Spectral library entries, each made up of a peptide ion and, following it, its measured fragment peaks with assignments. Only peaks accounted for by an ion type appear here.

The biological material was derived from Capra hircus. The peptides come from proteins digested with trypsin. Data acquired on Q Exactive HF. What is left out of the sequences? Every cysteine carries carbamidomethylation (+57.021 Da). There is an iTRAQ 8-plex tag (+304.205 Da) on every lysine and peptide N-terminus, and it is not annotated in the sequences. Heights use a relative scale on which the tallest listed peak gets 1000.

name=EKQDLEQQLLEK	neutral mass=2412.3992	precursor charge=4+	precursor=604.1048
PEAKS
101.071 | 367 "immonium Q"
102.056 | 173 "immonium E"
305.210 | 214 "tag ion"
433.780 | 163 "b2++"
434.256 | 195 "b1"
451.315 | 507 "y1"
497.807 | 113 "b3++"
555.321 | 1000 "b4++"
562.352 | 177 "y2-H2O"
580.359 | 314 "y2"
611.862 | 329 "b5++"
676.383 | 443 "b6++"
693.437 | 156 "y3"
740.411 | 279 "b7++"
804.439 | 134 "b8++"
Est. probability: 99%

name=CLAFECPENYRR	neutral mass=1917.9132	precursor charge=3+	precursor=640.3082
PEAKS
102.055 | 246 "immonium E"
112.087 | 269 "immonium R-NH3"
133.043 | 707 "immonium C(cam)"
136.076 | 307 "immonium Y"
175.119 | 981 "y1"
191.118 | 139 "internal AF-CO"
219.114 | 136 "internal AF"
227.104 | 111 "internal PE"
277.119 | 152 "internal FE"
304.667 | 182 "y4++"
305.210 | 149 "tag ion"
341.146 | 151 "internal PEN"
417.714 | 235 "y6++"
437.245 | 112 "a1"
465.239 | 1000 "b1"
497.729 | 362 "y7++"
550.329 | 154 "a2"
578.326 | 515 "b2"
591.299 | 221 "y4-NH3"
635.779 | 160 "y9++"
649.361 | 832 "b3"
660.311 | 134 "internal PENYR"
671.305 | 155 "y10++"
720.334 | 156 "y5-NH3"
727.850 | 116 "y11++"
768.434 | 118 "a4"
796.433 | 218 "b4"
817.396 | 591 "y6-NH3"
834.416 | 220 "y6"
925.471 | 160 "b5"
977.422 | 266 "y7-NH3"
994.450 | 147 "y7"
1106.464 | 161 "y8-NH3"
1253.541 | 146 "y9-NH3"
1324.569 | 161 "y10-NH3"
Est. probability: 99%